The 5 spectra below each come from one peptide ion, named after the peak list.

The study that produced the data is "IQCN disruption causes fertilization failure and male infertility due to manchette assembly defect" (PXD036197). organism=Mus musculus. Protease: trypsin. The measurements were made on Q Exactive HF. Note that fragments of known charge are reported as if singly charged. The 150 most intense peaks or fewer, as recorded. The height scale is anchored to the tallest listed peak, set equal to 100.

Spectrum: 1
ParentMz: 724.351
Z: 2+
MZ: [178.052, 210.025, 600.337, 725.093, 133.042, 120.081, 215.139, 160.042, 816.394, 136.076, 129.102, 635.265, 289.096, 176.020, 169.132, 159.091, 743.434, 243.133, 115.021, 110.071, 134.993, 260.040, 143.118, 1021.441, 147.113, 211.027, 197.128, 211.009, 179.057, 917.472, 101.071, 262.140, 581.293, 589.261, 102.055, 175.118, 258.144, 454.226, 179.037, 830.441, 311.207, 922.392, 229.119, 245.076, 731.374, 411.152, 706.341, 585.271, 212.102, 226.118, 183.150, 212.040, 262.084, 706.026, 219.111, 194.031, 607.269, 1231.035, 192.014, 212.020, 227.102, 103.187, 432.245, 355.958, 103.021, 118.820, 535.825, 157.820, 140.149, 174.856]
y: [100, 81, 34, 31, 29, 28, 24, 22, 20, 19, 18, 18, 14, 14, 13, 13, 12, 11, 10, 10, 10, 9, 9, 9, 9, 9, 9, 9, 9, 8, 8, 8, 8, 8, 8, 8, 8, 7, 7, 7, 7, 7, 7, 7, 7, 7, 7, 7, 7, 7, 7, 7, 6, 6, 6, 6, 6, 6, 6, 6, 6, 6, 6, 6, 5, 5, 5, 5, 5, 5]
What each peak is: 147.113 = y(1); 262.140 = y(2); 432.245 = y(4); 600.337 = y(6); 731.374 = y(7); 830.441 = y(8); 917.472 = y(9); 243.133 = b(2); 129.102 = y(1)-H2O; 102.055 = a(1); 215.139 = a(2); 101.071 = immonium Q; 133.042 = immonium C(cam)
Proposed peptide: ELC(cam)QSVMPAGIDK
ID confidence: fairly high
Alternatives: nothing close

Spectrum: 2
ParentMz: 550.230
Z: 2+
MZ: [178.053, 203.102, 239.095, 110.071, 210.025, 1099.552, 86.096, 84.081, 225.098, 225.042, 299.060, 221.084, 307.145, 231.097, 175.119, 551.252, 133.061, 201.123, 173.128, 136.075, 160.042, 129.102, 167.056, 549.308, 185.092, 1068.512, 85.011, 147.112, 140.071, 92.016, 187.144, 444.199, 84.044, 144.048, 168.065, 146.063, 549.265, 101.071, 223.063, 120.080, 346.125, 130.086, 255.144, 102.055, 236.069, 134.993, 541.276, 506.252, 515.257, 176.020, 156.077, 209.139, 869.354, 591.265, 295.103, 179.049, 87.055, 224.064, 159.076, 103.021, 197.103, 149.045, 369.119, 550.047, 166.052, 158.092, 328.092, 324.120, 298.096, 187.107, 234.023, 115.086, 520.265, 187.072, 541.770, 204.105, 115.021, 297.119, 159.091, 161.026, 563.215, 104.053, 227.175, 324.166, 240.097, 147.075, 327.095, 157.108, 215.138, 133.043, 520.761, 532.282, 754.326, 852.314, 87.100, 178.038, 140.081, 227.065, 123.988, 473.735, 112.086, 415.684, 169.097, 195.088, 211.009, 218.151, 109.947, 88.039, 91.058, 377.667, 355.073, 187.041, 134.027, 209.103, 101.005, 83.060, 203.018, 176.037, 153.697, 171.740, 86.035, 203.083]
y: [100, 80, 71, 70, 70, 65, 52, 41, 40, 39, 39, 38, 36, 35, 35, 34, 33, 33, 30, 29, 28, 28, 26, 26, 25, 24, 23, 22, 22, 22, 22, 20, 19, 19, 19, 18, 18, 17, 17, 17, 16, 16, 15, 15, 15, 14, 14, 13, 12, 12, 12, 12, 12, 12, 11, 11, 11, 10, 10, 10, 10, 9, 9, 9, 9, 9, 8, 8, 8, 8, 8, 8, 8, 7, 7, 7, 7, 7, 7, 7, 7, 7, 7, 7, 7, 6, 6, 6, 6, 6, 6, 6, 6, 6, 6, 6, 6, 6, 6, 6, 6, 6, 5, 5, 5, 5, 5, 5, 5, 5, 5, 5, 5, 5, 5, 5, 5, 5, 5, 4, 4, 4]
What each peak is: 147.112 = y(1); 307.145 = y(2); 444.199 = y(3); 591.265 = y(4); 754.326 = y(5); 377.667 = y(5)²⁺; 869.354 = y(6); 231.097 = b(2); 346.125 = b(3); 129.102 = y(1)-H2O; 130.086 = y(1)-NH3; 852.314 = y(6)-NH3; 203.102 = a(2); 84.044 = immonium E-H2O; 84.081 = immonium K-NH3; 88.039 = immonium D; 102.055 = immonium E; 110.071 = immonium H; 120.080 = immonium F; 133.043 = immonium C(cam); 136.075 = immonium Y; 204.105 = a(2) iso1
Proposed peptide: TEDYFHC(cam)K
ID confidence: high
Alternatives: nothing close

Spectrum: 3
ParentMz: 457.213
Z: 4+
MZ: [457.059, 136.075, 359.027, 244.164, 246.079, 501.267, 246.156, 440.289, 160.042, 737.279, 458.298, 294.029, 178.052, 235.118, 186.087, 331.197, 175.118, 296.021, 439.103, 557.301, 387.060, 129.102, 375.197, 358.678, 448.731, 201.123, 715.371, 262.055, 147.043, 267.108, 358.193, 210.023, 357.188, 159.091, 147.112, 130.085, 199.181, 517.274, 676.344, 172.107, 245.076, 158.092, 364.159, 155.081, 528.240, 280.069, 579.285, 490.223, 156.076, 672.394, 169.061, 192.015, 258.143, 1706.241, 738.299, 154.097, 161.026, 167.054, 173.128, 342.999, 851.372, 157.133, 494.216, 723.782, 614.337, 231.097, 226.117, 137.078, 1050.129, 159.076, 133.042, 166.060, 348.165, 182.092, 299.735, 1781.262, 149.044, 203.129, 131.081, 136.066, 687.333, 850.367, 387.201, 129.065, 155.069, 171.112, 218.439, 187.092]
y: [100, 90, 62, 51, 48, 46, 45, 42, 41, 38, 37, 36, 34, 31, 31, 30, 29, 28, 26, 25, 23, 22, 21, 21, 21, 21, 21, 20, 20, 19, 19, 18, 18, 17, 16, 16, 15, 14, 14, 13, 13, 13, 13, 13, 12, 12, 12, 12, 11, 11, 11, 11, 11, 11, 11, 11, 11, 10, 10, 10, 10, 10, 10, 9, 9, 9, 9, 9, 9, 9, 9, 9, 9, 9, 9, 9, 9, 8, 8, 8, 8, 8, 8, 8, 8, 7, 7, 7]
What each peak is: 175.118 = y(1); 246.156 = y(2); 375.197 = y(3); 490.223 = y(4); 737.279 = y(6); 850.367 = y(7); 494.216 = y(8)²⁺; 158.092 = y(1)-NH3; 357.188 = y(3)-H2O; 133.042 = immonium C(cam); 136.075 = immonium Y; 137.078 = immonium Y iso1
Proposed peptide: YPHEVVNHLSC(cam)DEAR
ID confidence: high
Alternatives: nothing close

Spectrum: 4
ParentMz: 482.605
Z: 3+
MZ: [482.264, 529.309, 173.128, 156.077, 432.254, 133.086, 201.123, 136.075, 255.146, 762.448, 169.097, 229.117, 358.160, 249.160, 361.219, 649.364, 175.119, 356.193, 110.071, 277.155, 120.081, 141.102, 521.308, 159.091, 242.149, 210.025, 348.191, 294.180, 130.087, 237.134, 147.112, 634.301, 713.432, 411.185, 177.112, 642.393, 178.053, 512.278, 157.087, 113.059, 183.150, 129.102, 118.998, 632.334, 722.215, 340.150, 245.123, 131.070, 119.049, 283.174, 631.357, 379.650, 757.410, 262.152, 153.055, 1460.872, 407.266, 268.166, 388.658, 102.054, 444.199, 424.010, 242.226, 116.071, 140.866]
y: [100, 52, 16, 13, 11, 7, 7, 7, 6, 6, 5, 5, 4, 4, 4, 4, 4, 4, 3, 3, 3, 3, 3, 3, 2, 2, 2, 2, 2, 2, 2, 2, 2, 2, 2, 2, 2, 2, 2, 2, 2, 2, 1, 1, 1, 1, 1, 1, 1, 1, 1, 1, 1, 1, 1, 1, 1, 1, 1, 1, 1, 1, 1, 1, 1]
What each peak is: 175.119 = y(1); 262.152 = y(2); 361.219 = y(3); 432.254 = y(4); 529.309 = y(5); 642.393 = y(6); 713.432 = y(7); 277.155 = b(2); 245.123 = y(2)-NH3; 512.278 = y(5)-NH3; 249.160 = a(2); 268.166 = internal PAV; 340.150 = internal VEE-H2O; 358.160 = internal VEE; 102.054 = immonium E; 136.075 = immonium Y
Proposed peptide: YLVEEVALPAVSR
ID confidence: high
Alternatives: nothing close

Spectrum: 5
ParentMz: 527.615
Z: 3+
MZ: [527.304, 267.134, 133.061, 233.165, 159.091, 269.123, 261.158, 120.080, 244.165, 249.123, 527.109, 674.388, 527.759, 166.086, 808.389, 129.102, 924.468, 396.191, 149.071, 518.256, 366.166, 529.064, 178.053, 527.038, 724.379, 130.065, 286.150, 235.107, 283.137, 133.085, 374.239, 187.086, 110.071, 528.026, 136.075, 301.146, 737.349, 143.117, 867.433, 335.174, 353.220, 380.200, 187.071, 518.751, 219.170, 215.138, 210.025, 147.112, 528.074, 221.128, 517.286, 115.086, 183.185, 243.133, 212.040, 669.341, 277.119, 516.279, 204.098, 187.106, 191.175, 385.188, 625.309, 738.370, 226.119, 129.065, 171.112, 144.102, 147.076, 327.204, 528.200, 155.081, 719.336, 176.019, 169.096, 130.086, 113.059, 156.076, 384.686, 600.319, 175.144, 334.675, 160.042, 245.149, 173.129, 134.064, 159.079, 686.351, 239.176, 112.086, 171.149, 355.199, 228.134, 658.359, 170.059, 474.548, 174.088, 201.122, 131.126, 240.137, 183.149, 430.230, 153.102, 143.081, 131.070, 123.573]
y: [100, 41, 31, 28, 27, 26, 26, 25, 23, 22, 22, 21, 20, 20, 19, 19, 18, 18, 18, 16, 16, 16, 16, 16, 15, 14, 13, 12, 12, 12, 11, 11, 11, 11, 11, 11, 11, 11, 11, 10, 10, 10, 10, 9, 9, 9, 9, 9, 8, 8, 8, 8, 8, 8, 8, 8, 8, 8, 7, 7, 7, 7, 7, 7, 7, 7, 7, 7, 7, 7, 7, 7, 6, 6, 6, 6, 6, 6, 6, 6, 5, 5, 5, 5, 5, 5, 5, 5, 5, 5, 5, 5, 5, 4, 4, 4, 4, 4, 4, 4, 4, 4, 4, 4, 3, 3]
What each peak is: 147.112 = y(1); 261.158 = y(2); 374.239 = y(3); 674.388 = y(6); 243.133 = b(2); 380.200 = b(3); 737.349 = b(6); 808.389 = b(7); 129.102 = y(1)-H2O; 130.086 = y(1)-NH3; 719.336 = b(6)-H2O; 215.138 = a(2); 110.071 = immonium H
Proposed peptide: ELHLEDAVNSVLNK
ID confidence: fairly high
Alternatives: nothing close